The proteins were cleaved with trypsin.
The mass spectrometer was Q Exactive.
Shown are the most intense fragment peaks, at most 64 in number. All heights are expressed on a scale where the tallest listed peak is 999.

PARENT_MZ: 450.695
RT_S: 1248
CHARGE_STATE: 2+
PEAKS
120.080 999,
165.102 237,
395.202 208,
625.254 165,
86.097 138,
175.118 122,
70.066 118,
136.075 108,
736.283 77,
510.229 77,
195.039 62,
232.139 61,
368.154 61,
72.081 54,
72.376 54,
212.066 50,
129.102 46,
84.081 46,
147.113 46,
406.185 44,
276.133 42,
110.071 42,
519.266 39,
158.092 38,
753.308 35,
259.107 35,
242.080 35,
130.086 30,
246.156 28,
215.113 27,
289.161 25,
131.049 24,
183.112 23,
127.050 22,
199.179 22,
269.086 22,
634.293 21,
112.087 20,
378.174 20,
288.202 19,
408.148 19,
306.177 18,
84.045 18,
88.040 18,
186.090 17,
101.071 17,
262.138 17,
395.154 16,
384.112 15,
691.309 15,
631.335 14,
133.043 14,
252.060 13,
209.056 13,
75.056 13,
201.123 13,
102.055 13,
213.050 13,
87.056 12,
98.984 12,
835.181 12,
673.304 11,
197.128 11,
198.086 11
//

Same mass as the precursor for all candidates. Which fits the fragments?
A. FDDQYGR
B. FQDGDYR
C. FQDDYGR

Chosen: C (FQDDYGR).

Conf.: very high
Fragment assignments:
84.045 → immonium Q-NH3
88.040 → immonium D
101.071 → immonium Q
112.087 → immonium R-NH3
120.080 → immonium F
136.075 → immonium Y
158.092 → y1-NH3
175.118 → y1
215.113 → y2-NH3
232.139 → y2
259.107 → b2-NH3
276.133 → b2
368.154 → y6-H2O²⁺
378.174 → y3-NH3
395.202 → y3
510.229 → y4
625.254 → y5
736.283 → y6-NH3
753.308 → y6